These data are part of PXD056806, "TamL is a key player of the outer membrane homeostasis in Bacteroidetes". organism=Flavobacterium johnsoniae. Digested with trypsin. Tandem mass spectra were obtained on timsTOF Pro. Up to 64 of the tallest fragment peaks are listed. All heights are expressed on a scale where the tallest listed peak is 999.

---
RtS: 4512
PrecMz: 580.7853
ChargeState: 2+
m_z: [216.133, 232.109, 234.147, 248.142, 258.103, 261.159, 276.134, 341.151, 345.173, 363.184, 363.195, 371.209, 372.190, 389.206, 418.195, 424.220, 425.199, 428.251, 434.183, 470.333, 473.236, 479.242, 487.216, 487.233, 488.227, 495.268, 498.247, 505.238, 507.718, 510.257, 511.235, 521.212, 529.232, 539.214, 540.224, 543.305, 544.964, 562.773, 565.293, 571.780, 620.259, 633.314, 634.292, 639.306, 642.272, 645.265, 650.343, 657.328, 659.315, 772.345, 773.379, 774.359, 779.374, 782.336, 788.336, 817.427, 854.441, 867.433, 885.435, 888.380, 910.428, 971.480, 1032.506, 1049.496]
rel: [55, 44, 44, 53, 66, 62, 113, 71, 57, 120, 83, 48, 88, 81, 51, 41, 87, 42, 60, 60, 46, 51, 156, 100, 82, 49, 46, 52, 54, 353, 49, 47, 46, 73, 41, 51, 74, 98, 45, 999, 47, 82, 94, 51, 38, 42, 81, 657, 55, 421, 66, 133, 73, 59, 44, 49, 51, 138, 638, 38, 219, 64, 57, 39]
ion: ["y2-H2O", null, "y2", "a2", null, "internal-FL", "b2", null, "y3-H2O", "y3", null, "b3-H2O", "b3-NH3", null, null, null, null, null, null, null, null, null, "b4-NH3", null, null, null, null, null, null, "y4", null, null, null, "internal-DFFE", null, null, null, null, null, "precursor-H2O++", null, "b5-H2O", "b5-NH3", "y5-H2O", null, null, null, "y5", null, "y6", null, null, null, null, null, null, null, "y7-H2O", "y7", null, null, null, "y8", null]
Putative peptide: QFLDFFESK
Probability: 99%
Modifications: none
Monoisotopic mass: 1159.5550 Da
Share of listed intensity explained: 62%
Cleavages seen: 7 of 8
From protein: Alanine--tRNA ligase (alaS, A5FIP9)
Location: 9-17
Order not shown by the fragments: S8-K9